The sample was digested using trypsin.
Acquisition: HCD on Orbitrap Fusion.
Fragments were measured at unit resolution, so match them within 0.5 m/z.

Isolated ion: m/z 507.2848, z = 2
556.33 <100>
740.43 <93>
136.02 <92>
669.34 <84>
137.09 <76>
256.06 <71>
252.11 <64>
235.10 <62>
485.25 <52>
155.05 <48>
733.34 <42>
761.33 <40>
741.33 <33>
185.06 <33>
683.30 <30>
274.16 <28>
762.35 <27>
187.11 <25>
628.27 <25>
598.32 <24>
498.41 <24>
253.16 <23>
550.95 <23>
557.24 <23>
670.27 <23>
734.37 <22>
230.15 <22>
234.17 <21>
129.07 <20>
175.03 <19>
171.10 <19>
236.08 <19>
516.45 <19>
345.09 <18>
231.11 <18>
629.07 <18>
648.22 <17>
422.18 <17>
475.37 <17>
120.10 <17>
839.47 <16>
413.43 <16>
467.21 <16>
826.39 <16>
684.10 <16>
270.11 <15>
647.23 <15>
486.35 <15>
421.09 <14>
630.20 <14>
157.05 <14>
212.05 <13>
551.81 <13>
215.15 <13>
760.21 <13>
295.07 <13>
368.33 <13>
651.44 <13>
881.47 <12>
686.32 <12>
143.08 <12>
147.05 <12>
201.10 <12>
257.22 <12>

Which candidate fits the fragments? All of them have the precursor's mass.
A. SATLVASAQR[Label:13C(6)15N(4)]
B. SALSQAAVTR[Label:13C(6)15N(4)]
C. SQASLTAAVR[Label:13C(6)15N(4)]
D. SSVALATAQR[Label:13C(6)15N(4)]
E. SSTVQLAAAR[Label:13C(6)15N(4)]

Pick D, SSVALATAQR[Label:13C(6)15N(4)].

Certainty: 99%
Interpreted peaks: 185.06 is y1 | 485.25 is y4 | 556.33 is y5 | 669.34 is y6 | 740.43 is y7 | 839.47 is y8 | 175.03 is b2 | 274.16 is b3 | 345.09 is b4 | 467.21 is y4-H2O | 157.05 is b2-H2O | 256.06 is b3-H2O | 147.05 is a2 | 498.41 is parent-H2O++ | 486.35 is y4 13C | 557.24 is y5 13C | 670.27 is y6 13C | 741.33 is y7 13C